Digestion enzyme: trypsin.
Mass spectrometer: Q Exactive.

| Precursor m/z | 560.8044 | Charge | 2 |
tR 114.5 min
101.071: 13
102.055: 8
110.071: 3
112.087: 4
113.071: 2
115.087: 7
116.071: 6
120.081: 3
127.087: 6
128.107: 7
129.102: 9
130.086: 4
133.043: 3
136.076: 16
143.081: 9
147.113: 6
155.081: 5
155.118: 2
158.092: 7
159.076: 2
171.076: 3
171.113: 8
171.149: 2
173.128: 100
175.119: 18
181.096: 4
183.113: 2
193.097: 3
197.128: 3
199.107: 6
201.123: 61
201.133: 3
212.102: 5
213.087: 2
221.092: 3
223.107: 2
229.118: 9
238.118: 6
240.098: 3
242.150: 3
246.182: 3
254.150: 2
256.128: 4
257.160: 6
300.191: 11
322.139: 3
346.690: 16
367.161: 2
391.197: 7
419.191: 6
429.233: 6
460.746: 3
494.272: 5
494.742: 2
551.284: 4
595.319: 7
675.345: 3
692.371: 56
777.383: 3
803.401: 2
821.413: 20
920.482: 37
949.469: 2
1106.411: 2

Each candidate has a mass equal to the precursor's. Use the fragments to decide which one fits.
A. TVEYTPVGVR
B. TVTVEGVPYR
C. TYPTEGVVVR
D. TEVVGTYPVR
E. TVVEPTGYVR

The answer is E, TVVEPTGYVR.

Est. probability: 0.99
Ion assignments:
  102.055 imm E
  112.087 imm R-NH3
  136.076 imm Y
  158.092 y1-NH3
  159.076 int(TG)
  171.113 int(PT-CO)
  173.128 a2
  175.119 y1
  181.096 int(PT-H2O)
  183.113 b2-H2O
  193.097 int(GY-CO)
  199.107 int(PT)
  201.123 b2
  221.092 int(GY)
  229.118 int(VE)
  238.118 int(PTG-H2O)
  256.128 int(PTG)
  257.160 y2-NH3
  300.191 b3
  322.139 int(TGY)
  346.690 y6 2+
  419.191 int(PTGY)
  429.233 b4
  460.746 y8 2+
  494.272 y4
  595.319 y5
  675.345 y6-NH3
  692.371 y6
  803.401 y7-H2O
  821.413 y7
  920.482 y8